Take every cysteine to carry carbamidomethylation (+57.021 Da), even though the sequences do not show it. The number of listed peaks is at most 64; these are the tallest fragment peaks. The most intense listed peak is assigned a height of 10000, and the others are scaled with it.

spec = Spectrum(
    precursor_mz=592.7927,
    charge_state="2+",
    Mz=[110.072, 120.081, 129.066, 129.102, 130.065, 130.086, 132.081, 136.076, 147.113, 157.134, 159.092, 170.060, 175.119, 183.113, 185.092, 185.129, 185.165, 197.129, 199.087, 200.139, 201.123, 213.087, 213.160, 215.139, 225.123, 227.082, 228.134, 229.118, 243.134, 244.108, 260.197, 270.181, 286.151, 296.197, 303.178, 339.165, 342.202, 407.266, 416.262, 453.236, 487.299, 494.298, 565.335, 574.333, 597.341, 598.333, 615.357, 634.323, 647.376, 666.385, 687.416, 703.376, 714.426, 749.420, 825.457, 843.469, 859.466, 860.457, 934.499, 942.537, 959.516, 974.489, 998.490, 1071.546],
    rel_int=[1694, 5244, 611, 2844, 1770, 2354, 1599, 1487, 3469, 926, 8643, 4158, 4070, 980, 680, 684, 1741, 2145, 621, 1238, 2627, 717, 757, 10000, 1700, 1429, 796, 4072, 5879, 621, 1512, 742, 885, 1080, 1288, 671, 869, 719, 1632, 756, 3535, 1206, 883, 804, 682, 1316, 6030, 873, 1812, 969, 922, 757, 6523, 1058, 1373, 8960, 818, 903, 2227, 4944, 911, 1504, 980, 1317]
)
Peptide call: WGQM(ox)TASFLK [0.99]
Modified residues: oxidation on M4
Molecular formula: C54H81N13O15S
Calculated mass: 1183.5696 Da
Precursor mass error: +1.1 ppm
Cleavages seen: 8 of 9
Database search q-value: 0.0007
Precursor neutral mass: 1183.571 Da
Stretches of unproven order: Q3-M4
Peak identities: y1 at 147.113; y2 at 260.197; y3 at 407.266; y4 at 494.298; y5 at 565.335; y6 at 666.385; y9 at 998.490; b2 at 244.108; y1-H2O at 129.102; y1-NH3 at 130.086; y7-CH4SO at 749.420; y9-CH4SO at 934.499; imm(F) at 120.081; imm(W) at 159.092

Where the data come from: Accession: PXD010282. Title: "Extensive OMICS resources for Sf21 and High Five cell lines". Species listed for the study: Spodoptera frugiperda and Trichoplusia ni. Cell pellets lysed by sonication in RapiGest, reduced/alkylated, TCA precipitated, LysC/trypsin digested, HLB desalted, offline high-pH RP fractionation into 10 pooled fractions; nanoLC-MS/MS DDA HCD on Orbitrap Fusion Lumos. Conditions of this sample: strain: Sf21; material: cells; extract: tryptic peptides, high pH reversed-phase prefractionated; method: MaxQuant Andromeda peak list, HCD FTMS. The peptides result from digestion with trypsin. Where isotope peaks gave a fragment's charge, it was converted to its singly charged m/z.